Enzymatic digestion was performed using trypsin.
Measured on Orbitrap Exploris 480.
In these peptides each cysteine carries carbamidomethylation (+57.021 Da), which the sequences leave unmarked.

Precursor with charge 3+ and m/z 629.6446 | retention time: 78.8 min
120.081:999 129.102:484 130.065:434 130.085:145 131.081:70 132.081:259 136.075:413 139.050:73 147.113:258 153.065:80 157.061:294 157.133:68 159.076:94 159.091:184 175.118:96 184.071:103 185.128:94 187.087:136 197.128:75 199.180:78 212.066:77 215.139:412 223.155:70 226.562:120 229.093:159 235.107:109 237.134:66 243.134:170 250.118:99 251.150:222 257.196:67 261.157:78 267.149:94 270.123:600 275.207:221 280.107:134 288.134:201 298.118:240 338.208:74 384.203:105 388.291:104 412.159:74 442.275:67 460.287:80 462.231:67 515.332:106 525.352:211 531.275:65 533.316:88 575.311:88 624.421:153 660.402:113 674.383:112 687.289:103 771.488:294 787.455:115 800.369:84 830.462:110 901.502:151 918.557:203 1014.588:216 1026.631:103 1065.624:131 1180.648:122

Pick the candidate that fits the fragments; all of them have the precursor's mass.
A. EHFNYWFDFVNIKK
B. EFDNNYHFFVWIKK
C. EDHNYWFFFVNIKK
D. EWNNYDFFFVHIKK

It is D, EWNNYDFFFVHIKK.

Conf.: confident
Peak assignments: imm(F) (120.081); y1-H2O+ (129.102); y1-NH3+ (130.085); imm(Y) (136.075); y1+ (147.113); imm(W) (159.091); y2-H2O+ (257.196); y2+ (275.207); a2+ (288.134); b2-H2O+ (298.118); int. FVH (384.203); y3+ (388.291); b3-H2O+ (412.159); y4+ (525.352); int. FFVH (531.275); y8++ (533.316); y5+ (624.421); y6+ (771.488); y7+ (918.557); y8+ (1065.624); y9+ (1180.648)
Another precursor seems to contribute: ELGGLLVIGTER, charge 2, m/z 628.86; its peaks: y1+ (175.118); b2+ (243.134); y4+ (462.231); y5+ (575.311); y6+ (674.383); y10+ (1014.588)